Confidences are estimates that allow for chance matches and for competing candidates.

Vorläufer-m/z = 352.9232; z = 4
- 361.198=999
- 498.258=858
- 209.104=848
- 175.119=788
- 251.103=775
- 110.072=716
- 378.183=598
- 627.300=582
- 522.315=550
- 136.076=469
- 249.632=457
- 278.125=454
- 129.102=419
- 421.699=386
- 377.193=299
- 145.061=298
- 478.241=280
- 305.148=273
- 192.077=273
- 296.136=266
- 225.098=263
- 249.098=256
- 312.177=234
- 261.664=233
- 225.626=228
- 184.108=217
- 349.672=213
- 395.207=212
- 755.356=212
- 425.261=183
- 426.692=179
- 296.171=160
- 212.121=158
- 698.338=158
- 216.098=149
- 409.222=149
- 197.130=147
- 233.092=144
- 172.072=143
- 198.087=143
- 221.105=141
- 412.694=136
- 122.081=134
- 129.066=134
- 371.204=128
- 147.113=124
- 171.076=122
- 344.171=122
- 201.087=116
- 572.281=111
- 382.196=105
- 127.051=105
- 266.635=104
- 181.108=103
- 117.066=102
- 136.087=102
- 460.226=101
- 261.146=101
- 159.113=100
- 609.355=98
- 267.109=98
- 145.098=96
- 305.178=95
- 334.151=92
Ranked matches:
1. AHSVTASGAEHWR: 99%
Formula: C60H89N21O19
Calculated mass: 1407.6644 Da
Bonds covered: 11 of 12
Protein: Synaptotagmin-11 (SYT11, Q9BT88)
Protein's organism: Homo sapiens
Peak assignments:
  110.072 imm H
  117.066 internal SG-CO
  127.051 internal SG-H2O
  129.066 internal GA
  145.061 internal SG
  175.119 y1
  181.108 a2
  198.087 internal ASG-H2O
  201.087 internal AE
  209.104 b2
  216.098 internal ASG
  225.098 internal HS
  249.098 internal EH-H2O
  249.632 y3++
  267.109 internal EH
  278.125 b3-H2O
  296.136 b3
  305.148 y8+++
  344.171 y2-NH3
  349.672 y5++
  361.198 y2
  377.193 b4-H2O
  378.183 y6++
  395.207 b4
  412.694 y7-H2O++
  421.699 y7++
  478.241 b5-H2O
  498.258 y3
  627.300 y4
  698.338 y5
  755.356 y6

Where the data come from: Sample species: Homo sapiens. Which fragmentation method? HCD.